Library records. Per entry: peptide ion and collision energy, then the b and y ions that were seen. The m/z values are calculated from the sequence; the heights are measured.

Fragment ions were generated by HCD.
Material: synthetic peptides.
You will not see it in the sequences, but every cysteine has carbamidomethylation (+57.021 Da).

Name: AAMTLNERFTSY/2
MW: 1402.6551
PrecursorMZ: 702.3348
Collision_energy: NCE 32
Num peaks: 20
143.081 170 b2
182.081 260 y1
269.113 280 y2
274.122 120 b3
370.161 20 y3
375.170 150 b4
488.254 30 b5
517.229 10 y4
631.298 10 y10++
673.330 200 y5
802.373 210 y6
887.440 110 b8
916.416 999 y7
1029.500 739 y8
1034.509 50 b9
1130.548 859 y9
1135.556 100 b10
1222.589 40 b11
1261.588 210 y10
1332.625 30 y11

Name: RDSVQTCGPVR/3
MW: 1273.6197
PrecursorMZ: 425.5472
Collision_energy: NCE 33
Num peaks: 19
175.119 460 y1
186.124 100 y3++
214.634 20 y4++
229.622 10 b4++
272.135 160 b2
274.187 100 y2
293.651 30 b5++
294.650 50 y5++
344.175 30 b6++
345.174 10 y6++
359.167 559 b3
371.240 360 y3
428.262 999 y4
458.236 909 b4
586.294 400 b5
588.292 539 y5
687.342 70 b6
689.340 440 y6
817.398 30 y7

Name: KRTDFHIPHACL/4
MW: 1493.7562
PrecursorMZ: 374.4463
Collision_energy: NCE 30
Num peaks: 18
132.102 440 y1
251.143 60 b4++
262.473 60 b6+++
292.133 50 y2
378.205 679 b9+++
393.206 999 b6++
401.884 300 b10+++
449.748 330 b7++
455.228 100 b11+++
498.275 110 b8++
500.229 40 y4
501.278 330 b4
566.804 609 b9++
597.281 170 y5
602.323 210 b10++
648.346 50 b5
785.405 70 b6
898.489 240 b7